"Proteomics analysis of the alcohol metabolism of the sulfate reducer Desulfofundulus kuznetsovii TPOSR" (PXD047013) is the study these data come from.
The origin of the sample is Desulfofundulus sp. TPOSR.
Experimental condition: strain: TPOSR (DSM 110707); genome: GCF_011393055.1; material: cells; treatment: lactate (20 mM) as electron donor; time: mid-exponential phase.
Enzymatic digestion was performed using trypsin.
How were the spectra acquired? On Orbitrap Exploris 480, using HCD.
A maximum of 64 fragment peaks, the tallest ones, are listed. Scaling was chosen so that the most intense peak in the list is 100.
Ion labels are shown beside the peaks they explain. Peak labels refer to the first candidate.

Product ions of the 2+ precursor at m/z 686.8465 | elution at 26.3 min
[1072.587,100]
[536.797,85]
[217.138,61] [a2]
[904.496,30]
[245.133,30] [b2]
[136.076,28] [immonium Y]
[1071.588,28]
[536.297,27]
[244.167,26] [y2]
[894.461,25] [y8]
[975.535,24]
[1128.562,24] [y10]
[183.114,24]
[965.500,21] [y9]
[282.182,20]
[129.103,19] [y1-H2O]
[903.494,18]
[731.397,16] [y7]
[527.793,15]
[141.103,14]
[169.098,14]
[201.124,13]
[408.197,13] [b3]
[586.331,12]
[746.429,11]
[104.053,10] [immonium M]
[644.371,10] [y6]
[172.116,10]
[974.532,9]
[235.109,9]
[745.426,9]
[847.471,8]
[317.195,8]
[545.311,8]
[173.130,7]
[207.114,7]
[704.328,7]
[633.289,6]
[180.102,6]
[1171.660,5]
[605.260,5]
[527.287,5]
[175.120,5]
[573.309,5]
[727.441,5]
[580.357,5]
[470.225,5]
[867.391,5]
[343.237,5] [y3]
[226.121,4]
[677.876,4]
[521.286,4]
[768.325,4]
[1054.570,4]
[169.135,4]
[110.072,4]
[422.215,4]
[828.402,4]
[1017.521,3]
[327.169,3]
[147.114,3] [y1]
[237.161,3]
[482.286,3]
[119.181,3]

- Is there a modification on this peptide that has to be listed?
  No modifications to list.

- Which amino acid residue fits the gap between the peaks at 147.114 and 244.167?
  For a gap of 97.053, the match is proline (P), with residue mass 97.053.

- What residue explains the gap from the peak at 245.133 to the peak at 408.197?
  The gap amounts to 163.064; the matching residue is tyrosine (Y) at residue mass 163.063.

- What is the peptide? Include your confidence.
  MLYAYSEATVPK (confidence 99%)
Likely also present: VTVPAGTTVLDAAR (2+), giving 175.120 is y1, 201.124 is b2, 317.195 is y3, 545.311 is y5, 745.426 is y7, 903.494 is y9, 974.532 is y10, 1071.588 is y11